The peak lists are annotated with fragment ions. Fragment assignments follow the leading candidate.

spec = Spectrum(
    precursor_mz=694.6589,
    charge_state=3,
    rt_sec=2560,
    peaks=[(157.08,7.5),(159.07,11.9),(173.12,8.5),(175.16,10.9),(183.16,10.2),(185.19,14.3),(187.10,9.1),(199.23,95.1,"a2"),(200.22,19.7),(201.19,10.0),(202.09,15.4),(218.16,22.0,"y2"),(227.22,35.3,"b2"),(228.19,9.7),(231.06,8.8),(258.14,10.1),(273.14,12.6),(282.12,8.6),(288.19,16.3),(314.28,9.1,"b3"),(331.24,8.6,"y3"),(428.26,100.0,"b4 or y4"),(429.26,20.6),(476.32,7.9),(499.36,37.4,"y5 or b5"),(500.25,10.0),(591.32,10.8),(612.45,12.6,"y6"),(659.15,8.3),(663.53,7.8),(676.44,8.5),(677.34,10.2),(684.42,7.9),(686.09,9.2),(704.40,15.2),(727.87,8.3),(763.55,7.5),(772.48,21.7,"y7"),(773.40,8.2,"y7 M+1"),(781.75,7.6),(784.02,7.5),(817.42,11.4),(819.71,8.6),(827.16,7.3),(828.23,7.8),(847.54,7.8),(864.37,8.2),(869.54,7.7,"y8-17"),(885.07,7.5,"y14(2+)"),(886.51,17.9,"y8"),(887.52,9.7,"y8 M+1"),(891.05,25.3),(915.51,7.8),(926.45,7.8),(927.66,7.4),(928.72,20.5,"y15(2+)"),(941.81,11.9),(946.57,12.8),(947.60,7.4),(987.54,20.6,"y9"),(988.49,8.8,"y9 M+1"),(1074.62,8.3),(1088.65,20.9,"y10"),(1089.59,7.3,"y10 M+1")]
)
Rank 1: IISNASC(gsh)TTNC(cam)LAPLAK (85%)
PTMs: glutathionylation on C7 and carbamidomethylation on C11; Precursor error: -2.1 ppm; Share of listed intensity explained: 50%; Backbone bonds with an ion: 9 of 16; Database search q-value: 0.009; Residues the ladder does not order: N4-C7, L12-P14, A16-K17

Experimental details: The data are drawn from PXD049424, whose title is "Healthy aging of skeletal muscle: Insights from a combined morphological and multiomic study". Taxonomy: Homo sapiens. Conditions of this sample: material: skeletal muscle biopsy; clinical group: healthy (no neuromuscular disorder); extract: whole tissue protein lysate, tryptic digest. The peptides come from proteins digested with trypsin. The instrument in this experiment was Orbitrap Fusion Lumos; ions were fragmented by HCD. Fragment masses are of low resolution, good to about 0.5 m/z.